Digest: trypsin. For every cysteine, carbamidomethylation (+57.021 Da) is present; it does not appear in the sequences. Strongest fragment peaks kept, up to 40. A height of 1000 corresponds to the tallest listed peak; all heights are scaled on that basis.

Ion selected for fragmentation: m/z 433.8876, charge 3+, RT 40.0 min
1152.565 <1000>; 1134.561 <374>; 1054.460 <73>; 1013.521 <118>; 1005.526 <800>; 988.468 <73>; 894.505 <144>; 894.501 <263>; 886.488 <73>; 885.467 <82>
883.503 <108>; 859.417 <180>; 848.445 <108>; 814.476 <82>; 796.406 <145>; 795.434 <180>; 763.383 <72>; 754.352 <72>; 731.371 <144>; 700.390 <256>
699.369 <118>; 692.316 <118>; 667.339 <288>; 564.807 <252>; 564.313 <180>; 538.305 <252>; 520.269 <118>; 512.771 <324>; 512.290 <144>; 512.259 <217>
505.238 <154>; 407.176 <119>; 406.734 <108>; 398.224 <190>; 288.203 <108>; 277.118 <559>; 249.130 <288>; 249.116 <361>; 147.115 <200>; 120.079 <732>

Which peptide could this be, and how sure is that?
{"FEEVKEEYVK": "very high, 99%"}

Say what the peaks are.
147.115 is y1; 667.339 is y5; 795.434 is y6; 398.224 is y6 2+; 894.501 is y7; 1152.565 is y9; 277.118 is b2; 505.238 is b4; 1054.460 is b8; 520.269 is y4-H2O; 1005.526 is y8-H2O; 1134.561 is y9-H2O; 249.130 is a2; 120.079 is imm. F

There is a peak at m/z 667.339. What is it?
The peak at m/z 667.339 is y5: the last 5 residues (EEYVK), charge 1+.

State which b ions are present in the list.
b2, b4 and b8.

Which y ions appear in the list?
y1, y5, y6, y7 and y9.

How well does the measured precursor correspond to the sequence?
Calc. m/z 433.8871, error +1.2 ppm.